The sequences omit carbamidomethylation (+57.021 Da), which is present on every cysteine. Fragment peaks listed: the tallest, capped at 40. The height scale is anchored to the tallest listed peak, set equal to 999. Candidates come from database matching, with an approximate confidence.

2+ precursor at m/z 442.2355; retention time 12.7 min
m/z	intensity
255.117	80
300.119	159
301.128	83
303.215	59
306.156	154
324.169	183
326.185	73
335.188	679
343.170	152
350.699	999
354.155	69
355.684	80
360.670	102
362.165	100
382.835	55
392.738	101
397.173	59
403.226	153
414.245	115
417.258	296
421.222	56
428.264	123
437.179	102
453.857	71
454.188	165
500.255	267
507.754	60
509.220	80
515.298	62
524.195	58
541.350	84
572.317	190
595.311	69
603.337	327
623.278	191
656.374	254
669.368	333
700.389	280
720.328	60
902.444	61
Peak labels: 428.264 -> y4 | 515.298 -> y5 | 572.317 -> y6 | 669.368 -> y7 | 335.188 -> y7++ | 326.185 -> y7-H2O++
First choice: DVPGSVGPR
Estimated probability: 99%
Share of listed intensity explained: 22%
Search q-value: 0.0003
Source protein: 3-hydroxyacyl-CoA dehydrogenase (MXAN_2179, Q1DAC1)
Position in protein: 188-196
Precursor neutral mass: 882.456 Da

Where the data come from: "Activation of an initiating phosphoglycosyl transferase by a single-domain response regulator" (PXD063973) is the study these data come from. Sample from Myxococcus xanthus DK 1622. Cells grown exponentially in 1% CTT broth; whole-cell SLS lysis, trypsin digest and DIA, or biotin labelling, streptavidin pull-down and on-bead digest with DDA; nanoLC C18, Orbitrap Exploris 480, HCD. Recorded for this sample: strain: DK1622 background; material: cells. The peptides come from proteins digested with trypsin. The instrument in this experiment was Orbitrap Exploris 480; ions were fragmented by HCD.